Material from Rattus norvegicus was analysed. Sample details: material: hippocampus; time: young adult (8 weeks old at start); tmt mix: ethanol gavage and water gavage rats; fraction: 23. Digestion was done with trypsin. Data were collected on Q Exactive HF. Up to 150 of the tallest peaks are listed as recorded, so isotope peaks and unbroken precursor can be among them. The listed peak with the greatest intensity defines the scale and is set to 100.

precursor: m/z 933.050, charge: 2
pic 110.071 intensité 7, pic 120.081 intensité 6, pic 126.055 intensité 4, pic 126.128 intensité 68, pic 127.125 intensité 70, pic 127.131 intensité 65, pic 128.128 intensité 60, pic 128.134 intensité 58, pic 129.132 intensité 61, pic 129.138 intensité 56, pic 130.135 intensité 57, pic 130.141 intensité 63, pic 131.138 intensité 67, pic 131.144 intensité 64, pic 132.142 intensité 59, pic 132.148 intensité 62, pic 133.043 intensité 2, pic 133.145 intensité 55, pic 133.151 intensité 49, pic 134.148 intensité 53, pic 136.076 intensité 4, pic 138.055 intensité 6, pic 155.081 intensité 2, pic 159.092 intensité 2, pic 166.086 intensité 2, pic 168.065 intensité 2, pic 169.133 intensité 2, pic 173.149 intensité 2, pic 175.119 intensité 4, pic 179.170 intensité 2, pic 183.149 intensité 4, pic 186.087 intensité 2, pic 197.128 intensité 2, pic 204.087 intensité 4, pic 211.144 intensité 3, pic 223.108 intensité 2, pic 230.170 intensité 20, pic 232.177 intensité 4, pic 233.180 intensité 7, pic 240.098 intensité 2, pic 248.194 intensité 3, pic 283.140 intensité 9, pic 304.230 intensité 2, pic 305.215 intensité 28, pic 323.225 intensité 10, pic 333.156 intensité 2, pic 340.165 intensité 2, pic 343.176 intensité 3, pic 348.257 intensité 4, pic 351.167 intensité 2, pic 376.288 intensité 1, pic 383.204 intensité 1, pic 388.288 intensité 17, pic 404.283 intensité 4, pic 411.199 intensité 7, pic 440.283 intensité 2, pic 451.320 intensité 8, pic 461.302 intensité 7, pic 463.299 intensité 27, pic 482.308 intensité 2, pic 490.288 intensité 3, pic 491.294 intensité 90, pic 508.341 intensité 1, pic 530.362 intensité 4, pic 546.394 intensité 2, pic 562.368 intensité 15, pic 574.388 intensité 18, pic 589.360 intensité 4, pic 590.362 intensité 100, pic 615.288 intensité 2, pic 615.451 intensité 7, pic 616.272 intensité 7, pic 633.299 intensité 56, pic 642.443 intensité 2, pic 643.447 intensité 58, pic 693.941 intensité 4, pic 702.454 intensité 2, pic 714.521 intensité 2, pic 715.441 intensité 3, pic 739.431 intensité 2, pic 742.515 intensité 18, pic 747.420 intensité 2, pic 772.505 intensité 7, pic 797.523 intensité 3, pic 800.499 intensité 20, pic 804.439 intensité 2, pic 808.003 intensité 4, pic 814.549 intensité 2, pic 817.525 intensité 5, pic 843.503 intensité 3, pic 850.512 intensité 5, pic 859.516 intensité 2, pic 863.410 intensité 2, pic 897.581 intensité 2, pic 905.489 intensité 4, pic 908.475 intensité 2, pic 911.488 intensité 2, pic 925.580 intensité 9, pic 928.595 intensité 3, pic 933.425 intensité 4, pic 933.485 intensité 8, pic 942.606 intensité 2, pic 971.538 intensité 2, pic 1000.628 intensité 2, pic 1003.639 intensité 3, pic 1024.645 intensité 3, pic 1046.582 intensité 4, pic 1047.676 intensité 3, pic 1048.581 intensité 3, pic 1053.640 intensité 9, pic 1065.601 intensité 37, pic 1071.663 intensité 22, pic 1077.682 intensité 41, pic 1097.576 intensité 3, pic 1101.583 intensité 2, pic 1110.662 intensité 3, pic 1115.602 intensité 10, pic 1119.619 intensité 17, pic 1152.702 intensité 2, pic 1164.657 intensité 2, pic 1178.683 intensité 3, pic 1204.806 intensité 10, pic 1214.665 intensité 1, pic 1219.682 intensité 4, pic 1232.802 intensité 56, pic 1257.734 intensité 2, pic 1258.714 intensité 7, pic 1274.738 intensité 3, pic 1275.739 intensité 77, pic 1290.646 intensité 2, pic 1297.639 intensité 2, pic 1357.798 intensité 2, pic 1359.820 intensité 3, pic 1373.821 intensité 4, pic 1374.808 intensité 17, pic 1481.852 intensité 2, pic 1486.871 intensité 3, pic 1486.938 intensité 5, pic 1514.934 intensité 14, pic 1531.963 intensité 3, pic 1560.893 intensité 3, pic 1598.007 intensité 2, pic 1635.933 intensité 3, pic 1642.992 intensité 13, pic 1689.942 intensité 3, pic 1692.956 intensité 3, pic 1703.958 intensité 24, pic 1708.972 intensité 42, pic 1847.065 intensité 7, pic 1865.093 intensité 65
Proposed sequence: [TMTpro]-WVPIK[TMTpro]PGQQGF 0.99
Elemental formula: C77[13C]14H139N17[15N]4O20; Calculated monoisotopic mass: 1864.0856 Da; Cleavages seen: 9 of 10; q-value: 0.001; Observed mass: 1864.085 Da; Specificity: one end was not made by the enzyme
Identified fragments: y1 (166.086); y2 (223.108); y3 (351.167); y6 (633.299); y7 (1065.601); y8 (1178.683); y9 (1275.739); y10 (1374.808); b1 (491.294); b2 (590.362); b4 (800.499); b5 (1232.802); b7²⁺ (693.941); b8 (1514.934); b9 (1642.992); b10²⁺ (850.512); y3-H2O (333.156); y6-NH3 (616.272); y7-NH3 (1048.581); y9-NH3 (1258.714); a1 (463.299); a2 (562.368); a4 (772.505); a5 (1204.806); a8 (1486.938); precursor (1865.093); int. PG (155.081); int. VP-CO (169.133); int. PI-CO (183.149); int. GQ (186.087); int. VP (197.128); int. PI (211.144); int. PGQ (283.140); int. PGQQ (411.199); int. K[TMTpro]P (530.362); int. IK[TMTpro] (546.394); int. PIK[TMTpro] (643.447); int. K[TMTpro]PGQ (715.441); int. VPIK[TMTpro] (742.515); int. PIK[TMTpro]PG (797.523); int. PIK[TMTpro]PGQ (925.580); immonium F (120.081); immonium W (159.092); cleaved tag (305.215); reporter ion (126.128); reporter ion (127.125); reporter ion (127.131); reporter ion (128.128); reporter ion (128.134); reporter ion (129.132); reporter ion (129.138); reporter ion (130.135); reporter ion (130.141); reporter ion (131.138); reporter ion (131.144); reporter ion (132.142); reporter ion (132.148); reporter ion (133.145); reporter ion (133.151); reporter ion (134.148)